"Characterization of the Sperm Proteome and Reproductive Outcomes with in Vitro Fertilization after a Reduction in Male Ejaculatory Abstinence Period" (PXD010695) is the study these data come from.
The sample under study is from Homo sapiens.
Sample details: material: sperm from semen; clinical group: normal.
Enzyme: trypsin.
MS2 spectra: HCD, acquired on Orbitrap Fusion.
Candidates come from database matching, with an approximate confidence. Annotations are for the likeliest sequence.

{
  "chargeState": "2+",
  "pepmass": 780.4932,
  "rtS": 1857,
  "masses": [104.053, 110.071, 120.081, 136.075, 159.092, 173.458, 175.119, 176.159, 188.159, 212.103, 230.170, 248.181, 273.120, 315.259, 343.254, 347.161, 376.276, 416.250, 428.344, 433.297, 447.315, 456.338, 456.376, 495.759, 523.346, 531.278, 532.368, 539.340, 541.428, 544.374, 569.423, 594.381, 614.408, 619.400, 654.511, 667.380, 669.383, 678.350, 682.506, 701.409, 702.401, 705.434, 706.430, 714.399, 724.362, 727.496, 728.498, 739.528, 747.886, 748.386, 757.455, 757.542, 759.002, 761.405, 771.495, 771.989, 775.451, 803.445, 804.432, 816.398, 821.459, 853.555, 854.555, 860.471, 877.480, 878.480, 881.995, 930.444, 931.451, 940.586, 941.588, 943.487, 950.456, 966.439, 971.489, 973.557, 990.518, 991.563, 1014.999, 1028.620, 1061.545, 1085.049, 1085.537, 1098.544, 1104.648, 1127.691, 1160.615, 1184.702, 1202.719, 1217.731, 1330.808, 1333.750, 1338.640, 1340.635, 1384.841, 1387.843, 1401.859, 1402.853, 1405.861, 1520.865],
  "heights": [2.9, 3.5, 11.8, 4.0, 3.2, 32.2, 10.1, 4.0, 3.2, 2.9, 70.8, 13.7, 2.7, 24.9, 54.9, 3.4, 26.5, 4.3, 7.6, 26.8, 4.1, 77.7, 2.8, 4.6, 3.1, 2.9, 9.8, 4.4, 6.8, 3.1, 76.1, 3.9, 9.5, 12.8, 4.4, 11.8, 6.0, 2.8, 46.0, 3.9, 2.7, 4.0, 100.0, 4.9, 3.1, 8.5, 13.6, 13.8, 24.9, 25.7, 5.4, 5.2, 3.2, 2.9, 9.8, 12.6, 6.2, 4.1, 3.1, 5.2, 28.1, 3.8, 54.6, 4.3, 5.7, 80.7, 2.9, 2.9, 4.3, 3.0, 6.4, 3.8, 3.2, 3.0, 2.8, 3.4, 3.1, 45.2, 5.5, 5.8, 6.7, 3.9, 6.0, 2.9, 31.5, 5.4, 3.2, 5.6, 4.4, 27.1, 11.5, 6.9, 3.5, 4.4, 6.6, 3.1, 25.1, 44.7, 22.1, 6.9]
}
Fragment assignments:
- 376.276: y1
- 433.297: y2
- 532.368: y3
- 619.400: y4
- 706.430: y5
- 821.459: y6
- 878.480: y7
- 991.563: y8
- 1104.648: y9
- 1217.731: y10
- 343.254: b1
- 456.338: b2
- 569.423: b3
- 682.506: b4
- 739.528: b5
- 854.555: b6
- 941.588: b7
- 1028.620: b8
- 1127.691: b9
- 1184.702: b10
- 803.445: y6-H2O
- 804.432: y6-NH3
- 860.471: y7-H2O
- 973.557: y8-H2O
- 315.259: a1
- 428.344: a2
- 541.428: a3
- 654.511: a4
- 230.170: whole tag
Rank 1: [+229.1629]-LLLIGN[+0.9840]SSVGK[+229.1629]
Confidence in the match: 35%
Alternatives: [+229.1629]-LLIIGN[+0.9840]SSVGK[+229.1629] [30%]; [+229.1629]-ILIIGN[+0.9840]SSVGK[+229.1629] [30%]
Neutral mass: 1558.972 Da